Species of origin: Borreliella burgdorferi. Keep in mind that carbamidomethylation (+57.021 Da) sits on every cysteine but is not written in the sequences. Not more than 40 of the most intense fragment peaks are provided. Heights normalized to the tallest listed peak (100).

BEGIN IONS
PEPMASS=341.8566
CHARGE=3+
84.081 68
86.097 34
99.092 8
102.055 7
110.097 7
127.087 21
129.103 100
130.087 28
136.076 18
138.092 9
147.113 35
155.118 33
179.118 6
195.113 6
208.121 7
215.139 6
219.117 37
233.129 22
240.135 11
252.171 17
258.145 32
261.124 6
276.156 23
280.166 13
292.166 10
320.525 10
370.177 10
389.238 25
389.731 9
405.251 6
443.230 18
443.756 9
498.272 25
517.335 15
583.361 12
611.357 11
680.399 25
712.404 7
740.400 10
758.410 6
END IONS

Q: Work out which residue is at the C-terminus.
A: Lysine, symbol K.

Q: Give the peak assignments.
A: [(147.113, "y1"), (276.156, "y2"), (389.238, "y3"), (517.335, "y4"), (680.399, "y5"), (129.103, "y1-18"), (130.087, "y1-17"), (258.145, "y2-18"), (280.166, "b3-64"), (443.230, "b4-64"), (219.117, "a2"), (320.525, "p-64^3"), (405.251, "internal-YKI"), (84.081, "immonium K-17"), (86.097, "immonium L/I"), (102.055, "immonium E"), (136.076, "immonium Y")]

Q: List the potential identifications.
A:
#1 M(+15.99)VPYKIEK [confident, 99%]